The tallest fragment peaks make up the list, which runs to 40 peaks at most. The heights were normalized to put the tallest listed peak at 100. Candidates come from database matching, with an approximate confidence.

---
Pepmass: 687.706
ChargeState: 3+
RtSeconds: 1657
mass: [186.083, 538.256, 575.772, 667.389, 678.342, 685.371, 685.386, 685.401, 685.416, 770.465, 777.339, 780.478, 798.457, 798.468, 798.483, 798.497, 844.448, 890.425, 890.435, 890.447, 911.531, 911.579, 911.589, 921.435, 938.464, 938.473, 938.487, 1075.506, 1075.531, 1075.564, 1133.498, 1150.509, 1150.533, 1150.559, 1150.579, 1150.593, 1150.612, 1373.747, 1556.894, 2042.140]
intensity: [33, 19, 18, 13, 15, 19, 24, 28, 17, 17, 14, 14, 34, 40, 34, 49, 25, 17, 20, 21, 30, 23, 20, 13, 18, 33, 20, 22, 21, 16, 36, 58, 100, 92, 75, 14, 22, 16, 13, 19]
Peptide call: VDLKQTIIPDYRNMIGQG, probability 0.90
Molecular formula: C90H149N25O28S; Monoisotopic mass: 2060.0725 Da; Share of listed intensity explained: 31%; Observed mass: 2060.096 Da
Assigned peaks:
575.772 y10^2
667.389 b6-H2O
685.386 b6
777.339 internal PDYRNM
780.478 b7-H2O
798.468 b7
844.448 b14^2
911.579 b8
921.435 y8-NH3
938.464 y8
1133.498 y10-NH3
1150.533 y10
1556.894 b13

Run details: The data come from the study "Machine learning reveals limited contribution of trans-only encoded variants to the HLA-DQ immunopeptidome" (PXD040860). Taxonomy: Homo sapiens. Recorded for this sample: run type: fraction series; strain: IHW09023; material: HLA-homozygous B lymphoblastoid cells; medium: RPMI with 15% fetal bovine serum and sodium pyruvate; extract: HLA-DQ-bound peptides (SPVL3 antibody affinity eluate); fraction: RP-HPLC fraction 23. Digestion enzyme: none used. Acquisition was done on TripleTOF 5600.